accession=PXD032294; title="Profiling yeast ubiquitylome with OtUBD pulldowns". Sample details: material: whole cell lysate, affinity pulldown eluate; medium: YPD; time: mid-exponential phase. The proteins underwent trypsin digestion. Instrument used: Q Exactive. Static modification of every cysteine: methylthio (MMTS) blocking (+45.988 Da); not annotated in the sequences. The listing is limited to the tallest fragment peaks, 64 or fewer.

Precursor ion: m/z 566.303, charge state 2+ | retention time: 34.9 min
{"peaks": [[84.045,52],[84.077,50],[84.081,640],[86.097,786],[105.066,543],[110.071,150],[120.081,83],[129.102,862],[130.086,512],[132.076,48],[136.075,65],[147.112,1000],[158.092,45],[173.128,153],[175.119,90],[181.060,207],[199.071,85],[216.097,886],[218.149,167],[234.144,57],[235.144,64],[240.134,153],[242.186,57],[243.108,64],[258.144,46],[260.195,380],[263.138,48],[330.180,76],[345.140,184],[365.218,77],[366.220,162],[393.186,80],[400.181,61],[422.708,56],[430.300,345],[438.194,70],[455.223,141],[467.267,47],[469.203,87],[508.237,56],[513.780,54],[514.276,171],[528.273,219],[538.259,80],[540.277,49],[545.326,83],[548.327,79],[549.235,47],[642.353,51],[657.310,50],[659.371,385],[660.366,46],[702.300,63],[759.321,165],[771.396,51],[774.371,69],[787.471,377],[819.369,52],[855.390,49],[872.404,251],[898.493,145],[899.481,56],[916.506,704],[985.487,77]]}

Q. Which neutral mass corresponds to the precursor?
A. Using (m/z − 1.00728) × 2, the mass is 1130.591 Da.

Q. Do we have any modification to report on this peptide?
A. Modifications to report: none.

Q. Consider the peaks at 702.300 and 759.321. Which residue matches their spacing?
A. The spacing of 57.021 matches glycine (G), whose residue mass is 57.021.

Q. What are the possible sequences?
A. SQEKNDGLLK
Probability correct: 99%

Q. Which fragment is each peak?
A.
  84.045 immonium E-H2O
  84.081 immonium K-NH3
  86.097 immonium L/I
  129.102 y1-H2O
  130.086 y1-NH3
  147.112 y1
  199.071 b2-NH3
  216.097 b2
  240.134 int EK-H2O
  242.186 y2-H2O
  258.144 int EK
  260.195 y2
  345.140 b3
  400.181 int NDGL
  430.300 y4
  455.223 b4-H2O
  513.780 y9-H2O^2
  514.276 y9-NH3^2
  545.326 y5
  642.353 y6-NH3
  659.371 y6
  702.300 b6
  759.321 b7
  787.471 y7
  855.390 b8-NH3
  872.404 b8
  898.493 y8-H2O
  899.481 y8-NH3
  916.506 y8
  985.487 b9

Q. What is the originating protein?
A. NADPH-dependent aldehyde reductase ARI1 (ARI1, P53111), residues 37 to 46 (other genes whose proteins hold it: 1).

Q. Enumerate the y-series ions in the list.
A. y1, y2, y4, y5, y6, y7 and y8.

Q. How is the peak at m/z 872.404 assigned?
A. m/z 872.404, ion b8, the first 8 residues (SQEKNDGL), charge 1+.